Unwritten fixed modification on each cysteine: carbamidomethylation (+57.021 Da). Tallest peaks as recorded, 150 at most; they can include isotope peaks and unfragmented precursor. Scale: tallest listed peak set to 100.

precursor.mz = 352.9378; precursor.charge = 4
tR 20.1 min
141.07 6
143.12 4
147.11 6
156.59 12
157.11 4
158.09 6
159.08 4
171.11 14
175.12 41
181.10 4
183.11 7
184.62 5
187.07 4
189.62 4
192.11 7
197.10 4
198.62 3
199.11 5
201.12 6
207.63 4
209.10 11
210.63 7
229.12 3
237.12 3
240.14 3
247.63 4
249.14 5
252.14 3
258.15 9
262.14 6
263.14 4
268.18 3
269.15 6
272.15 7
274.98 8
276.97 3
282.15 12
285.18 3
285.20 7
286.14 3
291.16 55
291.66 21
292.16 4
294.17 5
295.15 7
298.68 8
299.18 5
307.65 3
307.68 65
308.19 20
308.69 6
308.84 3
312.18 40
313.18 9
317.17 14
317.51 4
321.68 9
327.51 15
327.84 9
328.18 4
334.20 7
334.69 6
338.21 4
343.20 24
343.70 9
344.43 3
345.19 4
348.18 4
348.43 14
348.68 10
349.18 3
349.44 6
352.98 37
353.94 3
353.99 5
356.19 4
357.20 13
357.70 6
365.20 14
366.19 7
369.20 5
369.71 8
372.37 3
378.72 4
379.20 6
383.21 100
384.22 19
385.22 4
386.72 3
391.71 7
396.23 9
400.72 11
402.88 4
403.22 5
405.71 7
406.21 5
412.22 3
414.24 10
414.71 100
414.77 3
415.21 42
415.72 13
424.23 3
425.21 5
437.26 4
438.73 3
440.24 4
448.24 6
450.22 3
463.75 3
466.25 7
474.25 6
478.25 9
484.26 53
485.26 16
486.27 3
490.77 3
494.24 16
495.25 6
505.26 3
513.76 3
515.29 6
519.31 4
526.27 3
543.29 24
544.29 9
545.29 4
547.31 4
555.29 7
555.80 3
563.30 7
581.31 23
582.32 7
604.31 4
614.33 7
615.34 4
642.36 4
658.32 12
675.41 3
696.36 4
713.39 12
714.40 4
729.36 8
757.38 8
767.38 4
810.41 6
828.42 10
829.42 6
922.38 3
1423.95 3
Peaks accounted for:
| m/z | ion |
|---|---|
| 175.12 | y1 |
| 312.18 | y2 |
| 156.59 | y2^2 |
| 383.21 | y3 |
| 192.11 | y3^2 |
| 484.26 | y4 |
| 581.31 | y5 |
| 291.16 | y5^2 |
| 767.38 | y7 |
| 285.20 | b2 |
| 414.24 | b3 |
| 207.63 | b3^2 |
| 543.29 | b4 |
| 272.15 | b4^2 |
| 642.36 | b5 |
| 321.68 | b5^2 |
| 713.39 | b6 |
| 357.20 | b6^2 |
| 828.42 | b7 |
| 414.71 | b7^2 |
| 513.76 | b9^2 |
| 157.11 | y1-18 |
| 158.09 | y1-17 |
| 294.17 | y2-18 |
| 295.15 | y2-17 |
| 366.19 | y3-17 |
| 466.25 | y4-18 |
| 563.30 | y5-18 |
| 282.15 | y5-18^2 |
| 268.18 | b2-17 |
| 396.23 | b3-18 |
| 198.62 | b3-18^2 |
| 810.41 | b7-18 |
| 405.71 | b7-18^2 |
| 515.29 | a4 |
| 348.43 | parent-18^4 |
| 143.12 | int VA-28 |
| 159.08 | int AD-28 |
| 171.11 | int VA |
| 181.10 | int PT-18 |
| 187.07 | int AD |
| 199.11 | int PT |
| 201.12 | int EV-28 |
| 209.10 | int AH |
| 229.12 | int EV |
| 286.14 | int VAD |
| 291.66 | y5^2 isotope |
| 292.16 | y5^2 2nd isotope |
| 313.18 | y2 isotope |
| 357.70 | b6^2 isotope |
| 384.22 | y3 isotope |
| 406.21 | b7-18^2 isotope |
| 415.21 | b7^2 isotope |
| 415.72 | b7^2 2nd isotope |
| 485.26 | y4 isotope |
| 486.27 | y4 2nd isotope |
| 544.29 | b4 isotope |
| 545.29 | b4 2nd isotope |
| 582.32 | y5 isotope |
| 714.40 | b6 isotope |
| 829.42 | b7 isotope |
Suggested sequence: RKEEVADPTAHR
Reliability: near certain
Modifications: none
Molecular formula: C58H97N21O20
Monoisotopic mass: 1407.7219 Da
Organism: Homo sapiens
Order not shown by the fragments: R1-K2

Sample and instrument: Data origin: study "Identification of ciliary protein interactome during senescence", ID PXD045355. The sample comes from Homo sapiens. Conditions of this sample: strain: RPTEC/TERT1; material: renal proximal tubular epithelial cells; genotype: APEX2 only; extract: streptavidin enrichment of biotinylated proteins. Digestion enzyme: trypsin. Acquisition was done on Q Exactive.